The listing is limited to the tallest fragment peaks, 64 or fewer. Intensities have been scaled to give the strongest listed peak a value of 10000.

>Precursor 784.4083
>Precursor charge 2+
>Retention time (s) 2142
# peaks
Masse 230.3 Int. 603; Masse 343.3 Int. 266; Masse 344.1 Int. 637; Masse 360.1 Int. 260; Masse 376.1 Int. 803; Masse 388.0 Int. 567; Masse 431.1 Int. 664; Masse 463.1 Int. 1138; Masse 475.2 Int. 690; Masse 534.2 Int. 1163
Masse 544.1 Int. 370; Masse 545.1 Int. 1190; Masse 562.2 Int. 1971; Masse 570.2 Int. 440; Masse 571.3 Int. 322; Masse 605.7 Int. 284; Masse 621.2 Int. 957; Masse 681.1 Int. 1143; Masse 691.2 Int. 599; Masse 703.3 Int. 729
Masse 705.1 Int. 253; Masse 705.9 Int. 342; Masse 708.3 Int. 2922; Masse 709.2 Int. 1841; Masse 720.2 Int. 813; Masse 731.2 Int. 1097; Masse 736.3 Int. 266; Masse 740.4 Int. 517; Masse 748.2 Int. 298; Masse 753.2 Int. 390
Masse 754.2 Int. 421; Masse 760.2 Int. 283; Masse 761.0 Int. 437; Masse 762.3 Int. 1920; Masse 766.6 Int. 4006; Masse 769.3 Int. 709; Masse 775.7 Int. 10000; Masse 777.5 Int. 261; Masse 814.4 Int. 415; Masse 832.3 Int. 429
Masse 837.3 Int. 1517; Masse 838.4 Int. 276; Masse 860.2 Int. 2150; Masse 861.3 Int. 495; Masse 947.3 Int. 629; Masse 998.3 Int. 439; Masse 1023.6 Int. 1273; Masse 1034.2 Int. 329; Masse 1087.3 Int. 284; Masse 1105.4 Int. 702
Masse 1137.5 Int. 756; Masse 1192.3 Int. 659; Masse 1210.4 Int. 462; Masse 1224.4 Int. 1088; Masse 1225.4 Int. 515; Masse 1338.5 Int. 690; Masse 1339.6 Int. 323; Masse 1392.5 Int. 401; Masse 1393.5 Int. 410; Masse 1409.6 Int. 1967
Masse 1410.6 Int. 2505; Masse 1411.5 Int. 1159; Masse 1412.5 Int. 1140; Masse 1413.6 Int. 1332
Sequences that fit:
* (tmt)-NSNWESSASK(tmt), probability 99%
Modifications: a TMT 6/10/11-plex tag on the N-terminus and a TMT 6/10/11-plex tag on K10; Molecular formula: C61[13C]8H108N16[15N]2O23; Error: -1.5 ppm; Explained intensity: 50%; Cleavages seen: 9 of 9; Taxon: Homo sapiens; Precursor neutral mass: 1566.802 Da
Fragment matches: b1 (344.1); y1 (376.1); b2 (431.1); y2 (463.1); y3 (534.2); b3 (545.1); y4 (621.2); y5-NH3 (691.2); a4 (703.3); y5 (708.3); b4 (731.2); prec-H2O^2 (775.7); a5 (832.3); y6 (837.3); y6+i (838.4); b5 (860.2); b5+i (861.3); b6 (947.3); b7 (1034.2); b8-H2O (1087.3); b8 (1105.4); y8 (1137.5); b9 (1192.3); y9 (1224.4); y9+i (1225.4)

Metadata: Material from Homo sapiens was analysed. Sample details: strain: WM3918; material: melanoma cells; genotype: CRKL overexpression; extract: anti-V5 immunoprecipitation; multiplexed groups: V5-tagged CRKL bait (6 replicates) and untagged CRKL control (5 replicates). Protease for the digest: trypsin. Fragmentation was carried out by CID, with Orbitrap Fusion Lumos as the instrument. Expect fragment mass errors of up to 0.5 m/z.